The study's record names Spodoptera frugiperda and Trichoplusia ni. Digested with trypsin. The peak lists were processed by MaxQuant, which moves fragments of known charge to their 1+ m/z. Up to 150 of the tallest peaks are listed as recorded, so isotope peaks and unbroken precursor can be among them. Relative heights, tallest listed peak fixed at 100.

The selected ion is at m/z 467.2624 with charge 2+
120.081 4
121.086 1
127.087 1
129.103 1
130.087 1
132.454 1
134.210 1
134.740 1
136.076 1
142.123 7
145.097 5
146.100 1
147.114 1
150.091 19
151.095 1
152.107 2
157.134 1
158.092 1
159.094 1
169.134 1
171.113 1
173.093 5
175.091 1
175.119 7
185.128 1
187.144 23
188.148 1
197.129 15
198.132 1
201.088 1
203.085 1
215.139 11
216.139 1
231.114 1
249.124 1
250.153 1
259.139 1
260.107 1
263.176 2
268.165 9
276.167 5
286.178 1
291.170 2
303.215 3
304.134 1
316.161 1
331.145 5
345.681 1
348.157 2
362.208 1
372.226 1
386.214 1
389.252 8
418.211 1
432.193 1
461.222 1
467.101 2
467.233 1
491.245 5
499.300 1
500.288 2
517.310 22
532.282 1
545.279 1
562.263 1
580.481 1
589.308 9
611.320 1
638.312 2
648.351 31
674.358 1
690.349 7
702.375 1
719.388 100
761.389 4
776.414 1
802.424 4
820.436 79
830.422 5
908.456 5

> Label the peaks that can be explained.
175.119: y1 +R
276.167: y2 +T
389.252: y3 +I
517.310: y4 +Q
648.351: y5 +M
719.388: y6 +A
820.436: y7 +T
215.139: b2 +IT
286.178: b3 +A
545.279: b5 +MQ
158.092: y1-NH3
259.139: y2-NH3
372.226: y3-NH3
499.300: y4-H2O
500.288: y4-NH3
250.153: y4-H2O++
802.424: y7-H2O
197.129: b2-H2O
268.165: b3-H2O
187.144: a2
145.097: int. TA-CO
173.093: int. TA
175.091: int. AM-CO
203.085: int. AM
260.107: int. MQ
304.134: int. TAM
331.145: int. AMQ
432.193: int. TAMQ
146.100: int. TA-CO 13C
188.148: a2 13C
198.132: b2-H2O 13C

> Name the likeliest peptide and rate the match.
ITAMQITR
Reliability: firm, 99%